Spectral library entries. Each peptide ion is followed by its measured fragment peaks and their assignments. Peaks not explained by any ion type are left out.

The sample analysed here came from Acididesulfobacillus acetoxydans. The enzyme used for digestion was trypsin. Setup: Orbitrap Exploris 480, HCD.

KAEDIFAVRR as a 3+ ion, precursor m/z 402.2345
102.055 200 immonium E
112.088 43 immonium R-NH3
120.081 96 immonium F
158.093 61 y1-NH3
175.120 517 y1
183.114 33 b2-NH3
316.115 73 internal AED
381.245 254 y6++
396.558 268 precursor-NH3+++
438.758 124 y7++
484.300 72 y4-NH3
494.274 44 y8-H2O++
501.330 39 y4
503.280 254 y8++
538.798 999 y9++
631.370 96 y5-NH3
648.397 39 y5
Probability correct: 99%

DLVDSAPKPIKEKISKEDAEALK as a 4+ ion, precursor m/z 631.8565
129.103 465 y1-H2O
147.114 148 y1
169.098 70 internal AP
185.165 123 internal LV-CO
187.109 112 internal VD-CO
201.124 999 a2
213.161 55 internal LV
215.104 193 internal VD
226.156 249 internal PK
229.119 425 b2
302.137 69 internal VDS
531.320 55 y5
616.353 54 y11++
642.047 103 y17+++
646.348 84 y6
665.726 61 y18+++
694.736 234 y19+++
733.077 613 y20+++
766.101 684 y21+++
775.388 67 y7
849.991 189 y15++
962.565 146 y17++
990.519 122 y9
Probability correct: 99%

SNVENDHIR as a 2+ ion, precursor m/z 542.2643
174.088 60 a2
175.120 95 y1
185.057 80 b2-NH3
202.084 999 b2
301.150 48 b3
425.263 100 y3
441.726 68 y7++
498.745 39 y8++
533.749 72 precursor-NH3++
540.296 48 y4
654.334 202 y5
765.365 69 y6-H2O
783.378 453 y6
882.434 158 y7
Probability correct: 99%

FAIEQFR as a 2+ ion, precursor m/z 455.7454
101.072 46 immonium Q
102.056 40 immonium E
120.081 999 immonium F
175.120 120 y1
191.119 361 a2
219.114 248 b2
243.135 25 internal IE
305.165 55 y2-NH3
322.190 49 y2
346.691 30 y5++
450.249 181 y3
561.280 39 y4-H2O
579.291 505 y4
692.376 788 y5
763.413 436 y6
Probability correct: 99%

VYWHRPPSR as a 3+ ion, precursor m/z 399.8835
110.072 72 immonium H
112.088 18 immonium R-NH3
136.076 405 immonium Y
159.093 103 immonium W
175.120 148 y1
235.146 216 a2
263.140 32 b2
294.170 25 internal HR
306.688 57 y5++
324.147 26 internal WH
366.700 60 y6-NH3++
366.860 44 y8+++
375.213 315 y6++
438.244 23 y4-H2O
439.231 25 y4-NH3
456.259 202 y4
459.247 26 y7-H2O++
459.738 71 b7-H2O++
468.254 999 y7++
480.249 35 internal WHR
487.209 19 internal YWH
549.786 753 y8++
595.334 49 y5-NH3
643.315 32 internal YWHR
732.393 39 y6-NH3
Probability correct: 99%